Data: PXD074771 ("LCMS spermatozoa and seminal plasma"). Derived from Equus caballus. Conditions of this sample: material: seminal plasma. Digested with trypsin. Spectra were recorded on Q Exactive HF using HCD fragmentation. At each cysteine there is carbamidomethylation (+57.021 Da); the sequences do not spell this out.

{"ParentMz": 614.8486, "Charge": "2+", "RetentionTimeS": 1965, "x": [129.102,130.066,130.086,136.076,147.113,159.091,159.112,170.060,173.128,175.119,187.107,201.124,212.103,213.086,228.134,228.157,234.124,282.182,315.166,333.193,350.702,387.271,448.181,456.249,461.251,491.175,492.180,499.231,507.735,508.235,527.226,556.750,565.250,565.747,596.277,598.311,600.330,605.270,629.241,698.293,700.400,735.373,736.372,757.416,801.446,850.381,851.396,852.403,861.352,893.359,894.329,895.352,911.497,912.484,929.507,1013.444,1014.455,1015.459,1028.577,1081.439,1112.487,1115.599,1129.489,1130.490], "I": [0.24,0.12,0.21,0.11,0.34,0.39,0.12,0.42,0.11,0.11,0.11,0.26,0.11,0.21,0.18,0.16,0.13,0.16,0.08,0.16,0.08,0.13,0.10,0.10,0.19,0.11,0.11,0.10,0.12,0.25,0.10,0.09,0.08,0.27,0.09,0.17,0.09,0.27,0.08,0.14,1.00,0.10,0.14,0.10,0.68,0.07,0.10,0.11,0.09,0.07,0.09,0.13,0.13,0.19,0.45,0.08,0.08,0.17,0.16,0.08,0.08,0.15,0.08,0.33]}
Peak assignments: 175.119 is y1; 387.271 is y3; 700.400 is y6; 350.702 is y6(2+); 801.446 is y7; 929.507 is y8; 1028.577 is y9; 1115.599 is y10; 201.124 is b2; 911.497 is y8-H2O; 912.484 is y8-NH3; 456.249 is y8-H2O(2+); 282.182 is b3-H2O; 173.128 is a2; 315.166 is internal-SVQ
Possible peptides:
  ISVQTPTDVLR 99%
Modifications: none
Formula: C53H93N15O18
Theoretical neutral mass: 1227.6823 Da
Precursor mass error: +0.3 ppm
Backbone bonds with an ion: 7 of 10
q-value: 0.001
Organism: Equus caballus
Precursor neutral mass: 1227.683 Da
Termini: one end was not made by the enzyme